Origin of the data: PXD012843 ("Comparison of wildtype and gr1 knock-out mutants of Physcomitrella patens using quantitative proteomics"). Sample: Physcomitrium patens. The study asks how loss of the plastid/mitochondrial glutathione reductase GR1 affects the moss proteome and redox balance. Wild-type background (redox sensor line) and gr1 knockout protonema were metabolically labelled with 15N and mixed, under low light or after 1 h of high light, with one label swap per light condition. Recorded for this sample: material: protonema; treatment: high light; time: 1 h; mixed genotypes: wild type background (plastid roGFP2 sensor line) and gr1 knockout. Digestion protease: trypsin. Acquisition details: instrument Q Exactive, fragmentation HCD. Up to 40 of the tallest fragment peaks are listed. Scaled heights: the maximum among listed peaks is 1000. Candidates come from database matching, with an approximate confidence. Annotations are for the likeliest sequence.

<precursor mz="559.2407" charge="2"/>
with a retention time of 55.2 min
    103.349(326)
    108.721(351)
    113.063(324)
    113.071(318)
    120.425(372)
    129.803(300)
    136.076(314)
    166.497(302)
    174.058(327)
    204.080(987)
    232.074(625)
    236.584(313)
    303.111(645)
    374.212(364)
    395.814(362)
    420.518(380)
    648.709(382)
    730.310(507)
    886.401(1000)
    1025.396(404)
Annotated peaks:
374.212,y4
886.401,y8
232.074,b2
303.111,b3
204.080,a2
136.076,imm Y
Suggested sequence: C[+57.0215]AAYYDAGAR
Chance of being right: 0.90
Modifications: carbamidomethylation on C1
Theoretical neutral mass: 1116.4658 Da
Share of listed intensity explained: 44%
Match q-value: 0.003
Protein: Fructose-bisphosphate aldolase (LOC112286803, A9SKS8)
Residues: 130-139
Organism: Physcomitrium patens
Order taken from the database: C1-A2, Y4-D6, A7-R10